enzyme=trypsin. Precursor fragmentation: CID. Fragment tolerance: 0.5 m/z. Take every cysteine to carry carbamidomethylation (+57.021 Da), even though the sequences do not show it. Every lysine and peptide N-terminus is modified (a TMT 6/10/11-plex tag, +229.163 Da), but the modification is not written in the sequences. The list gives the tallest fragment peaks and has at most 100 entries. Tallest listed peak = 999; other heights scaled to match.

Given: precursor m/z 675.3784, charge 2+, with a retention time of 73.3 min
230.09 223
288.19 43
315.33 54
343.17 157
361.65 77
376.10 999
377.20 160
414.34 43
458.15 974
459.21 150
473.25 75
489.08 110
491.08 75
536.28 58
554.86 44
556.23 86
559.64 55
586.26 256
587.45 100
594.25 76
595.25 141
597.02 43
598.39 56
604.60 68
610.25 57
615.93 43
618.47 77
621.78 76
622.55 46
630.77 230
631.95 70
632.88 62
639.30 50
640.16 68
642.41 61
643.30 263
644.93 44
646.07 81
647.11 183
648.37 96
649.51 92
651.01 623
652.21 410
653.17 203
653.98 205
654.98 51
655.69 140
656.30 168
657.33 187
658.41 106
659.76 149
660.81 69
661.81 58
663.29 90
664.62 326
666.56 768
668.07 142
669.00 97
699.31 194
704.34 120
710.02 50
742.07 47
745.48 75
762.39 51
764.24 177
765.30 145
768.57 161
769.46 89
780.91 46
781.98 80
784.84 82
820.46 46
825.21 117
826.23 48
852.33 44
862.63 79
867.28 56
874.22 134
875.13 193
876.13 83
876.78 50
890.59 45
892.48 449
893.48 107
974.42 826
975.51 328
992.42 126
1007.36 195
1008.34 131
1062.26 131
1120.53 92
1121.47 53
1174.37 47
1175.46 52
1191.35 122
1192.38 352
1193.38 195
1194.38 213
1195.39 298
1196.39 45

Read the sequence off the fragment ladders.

Converting the precursor at m/z 675.3784 (2+) to neutral mass gives 1348.742 Da.

y fragments, read from the C-terminus, starting with one water and one proton (19.018):
y1 376.10: +357.08 = K(+229.16)
y2 491.08: +114.98 = D
y3 651.01: +159.93 = C(+57.02)
y4 764.24: +113.23 = L/I
y5 892.48: +128.24 = Q
y6 1007.36: +114.88 = D
From: last y ion; to: whole peptide (MH+); difference: 342.39 = L/I with the terminal +229.16

The b ladder begins at 1.007 (a proton) and is read from the N-terminus:
b1 343.17: +342.16 = L/I with the terminal +229.16
b2 458.15: +114.98 = D
b3 586.26: +128.11 = Q
b4 699.31: +113.05 = L/I
b6 974.42: +275.11 = a gap (could be C(+57.02) + D, or F + Q, or M(+15.99) + Q, in either order)
Spacing between the final b ion and MH+ minus water: 357.32 = K(+229.16)

Peptide: LDQICDK | calculated mass: 1348.743 Da. These steps cannot tell L from I.

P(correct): 98%
Fragment annotation: 343.17: b1 | 376.10: y1 | 377.20: y1 M+1 | 458.15: b2 | 459.21: b2 M+1 | 473.25: y2-H2O | 491.08: y2 | 586.26: b3 | 587.45: b3 M+1 | 651.01: y3 | 666.56: precursor-H2O^2 | 699.31: b4 | 764.24: y4 | 892.48: y5 | 893.48: y5 M+1 | 974.42: b6 | 975.51: b6 M+1 | 1007.36: y6 | 1008.34: y6 M+1